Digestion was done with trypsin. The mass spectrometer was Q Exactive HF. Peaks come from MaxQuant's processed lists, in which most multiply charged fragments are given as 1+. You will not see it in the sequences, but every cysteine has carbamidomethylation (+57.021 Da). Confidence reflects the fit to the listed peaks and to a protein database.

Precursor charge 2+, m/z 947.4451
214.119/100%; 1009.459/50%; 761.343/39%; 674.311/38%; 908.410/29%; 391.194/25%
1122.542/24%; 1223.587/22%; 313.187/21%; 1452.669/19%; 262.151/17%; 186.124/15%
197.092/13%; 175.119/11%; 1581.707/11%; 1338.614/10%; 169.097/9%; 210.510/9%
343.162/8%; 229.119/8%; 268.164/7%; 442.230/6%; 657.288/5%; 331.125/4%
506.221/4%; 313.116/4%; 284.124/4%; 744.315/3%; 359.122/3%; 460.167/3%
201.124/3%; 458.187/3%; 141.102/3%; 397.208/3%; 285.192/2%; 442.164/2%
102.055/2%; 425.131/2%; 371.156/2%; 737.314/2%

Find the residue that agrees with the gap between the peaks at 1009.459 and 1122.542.
Gap: 113.083 | Match: leucine or isoleucine (L/I) | Residue mass: 113.084

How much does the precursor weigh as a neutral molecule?
1892.876 Da, i.e. (m/z − 1.00728) × 2.

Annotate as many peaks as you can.
b2 214.119 | y9 1009.459 | y7 761.343 | y6 674.311 | y8 908.410 | y3 391.194 | y10 1122.542 | y11 1223.587 | b3 313.187 | y13 1452.669 | y2 262.151 | a2 186.124 | b2-NH3 197.092 | y1 175.119 | y14 1581.707 | y12 1338.614 | internal-PA 169.097 | internal-NVE 343.162 | internal-VE 229.119 | b4 442.230 | y6-NH3 657.288 | internal-NDT 331.125 | y4 506.221 | internal-NDT-H2O 313.116 | internal-PAD 284.124 | y7-NH3 744.315 | internal-END 359.122 | internal-ENDT 460.167 | internal-VE-CO 201.124 | internal-VEND 458.187 | internal-PA-CO 141.102 | a3 285.192 | imm(E) 102.055 | internal-SPAD 371.156

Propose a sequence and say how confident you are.
VNVENDTLTFSPADESR
ID confidence: confident

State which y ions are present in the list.
y1, y2, y3, y4, y6, y7, y8, y9, y10, y11, y12, y13 and y14.

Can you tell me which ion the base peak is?
The peak at m/z 214.119 is b2: the first 2 residues (VN), charge 1+.

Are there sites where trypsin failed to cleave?
Zero.

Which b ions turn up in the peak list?
b2, b3 and b4.